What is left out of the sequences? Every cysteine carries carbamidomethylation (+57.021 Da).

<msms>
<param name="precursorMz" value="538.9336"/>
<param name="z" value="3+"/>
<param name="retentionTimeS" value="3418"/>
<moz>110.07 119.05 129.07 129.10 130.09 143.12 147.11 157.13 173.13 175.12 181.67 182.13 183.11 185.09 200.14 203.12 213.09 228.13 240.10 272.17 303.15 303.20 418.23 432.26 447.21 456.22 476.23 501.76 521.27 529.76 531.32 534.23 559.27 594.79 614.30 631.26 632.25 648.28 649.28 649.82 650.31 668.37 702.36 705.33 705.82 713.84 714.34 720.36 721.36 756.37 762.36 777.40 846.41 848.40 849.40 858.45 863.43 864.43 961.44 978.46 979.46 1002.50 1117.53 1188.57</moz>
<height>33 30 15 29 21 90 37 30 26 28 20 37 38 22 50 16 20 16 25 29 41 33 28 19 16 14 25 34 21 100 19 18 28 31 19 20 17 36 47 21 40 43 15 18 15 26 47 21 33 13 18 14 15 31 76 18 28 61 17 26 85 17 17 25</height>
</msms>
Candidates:
#1 AVQQADGSW[Trp->Kynurenin]HIDGVK (confidence 90%)
PTMs: oxidation to kynurenine on W9 | Chemical formula: C69H107N21O24 | Theoretical neutral mass: 1613.7798 Da | Error: -0.5 ppm | Bonds covered: 9 of 14 | Protein: Broad-specificity linear acyl-CoA dehydrogenase FadE5 (fadE5, O53666) | Location: 180-194
Peak assignments:
m/z 147.11: y1
m/z 303.20: y3
m/z 418.23: y4
m/z 531.32: y5
m/z 668.37: y6
m/z 858.45: y7
m/z 1002.50: y9
m/z 501.76: y9++
m/z 1117.53: y10
m/z 559.27: y10++
m/z 1188.57: y11
m/z 594.79: y11++
m/z 129.10: y1-H2O
m/z 130.09: y1-NH3
m/z 649.82: y12-H2O++
m/z 650.31: y12-NH3++
m/z 713.84: y13-H2O++
m/z 714.34: y13-NH3++
m/z 534.23: b10-NH3++
m/z 648.28: b12-NH3++
m/z 143.12: a2
m/z 110.07: imm. H

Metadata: The material is from Mycobacterium tuberculosis H37Rv. The proteins were cleaved with trypsin. Mass spectrometer: Orbitrap Eclipse.